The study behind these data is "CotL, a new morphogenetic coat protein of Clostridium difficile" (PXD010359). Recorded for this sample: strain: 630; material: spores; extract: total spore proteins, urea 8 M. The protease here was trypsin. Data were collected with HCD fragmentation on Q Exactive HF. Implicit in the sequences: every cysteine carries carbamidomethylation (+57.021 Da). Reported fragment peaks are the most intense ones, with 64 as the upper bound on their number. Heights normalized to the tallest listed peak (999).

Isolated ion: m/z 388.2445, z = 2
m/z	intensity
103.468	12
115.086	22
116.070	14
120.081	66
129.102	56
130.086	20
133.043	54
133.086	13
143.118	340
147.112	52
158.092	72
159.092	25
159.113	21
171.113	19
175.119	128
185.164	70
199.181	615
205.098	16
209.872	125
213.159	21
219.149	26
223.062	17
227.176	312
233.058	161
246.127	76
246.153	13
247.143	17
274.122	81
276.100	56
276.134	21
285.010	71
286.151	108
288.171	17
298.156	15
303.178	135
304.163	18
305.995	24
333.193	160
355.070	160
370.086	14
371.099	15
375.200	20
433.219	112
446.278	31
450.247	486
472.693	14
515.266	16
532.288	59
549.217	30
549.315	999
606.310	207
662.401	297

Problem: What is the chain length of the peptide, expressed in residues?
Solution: It contains 7 residues.

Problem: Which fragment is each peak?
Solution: 120.08 -> imm F, 158.09 -> y1-NH3, 175.12 -> y1, 185.16 -> int LV-CO, 199.18 -> a2, 205.10 -> int FG, 213.16 -> int LV, 219.15 -> int VF-CO, 227.18 -> b2, 246.15 -> y2, 247.14 -> int VF, 276.13 -> int FGA, 286.15 -> y3-NH3, 303.18 -> y3, 304.16 -> int VFG, 375.20 -> int VFGA, 433.22 -> y4-NH3, 450.25 -> y4, 532.29 -> y5-NH3, 549.32 -> y5, 662.40 -> y6

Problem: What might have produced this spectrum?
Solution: ILVFGAR (99%)

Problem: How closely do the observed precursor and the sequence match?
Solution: With a calculated m/z of 388.2449, the error comes to -1.0 ppm.

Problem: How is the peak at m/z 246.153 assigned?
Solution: The peak at m/z 246.153 is assigned to y2, which represents the last 2 residues (AR), charge 1+.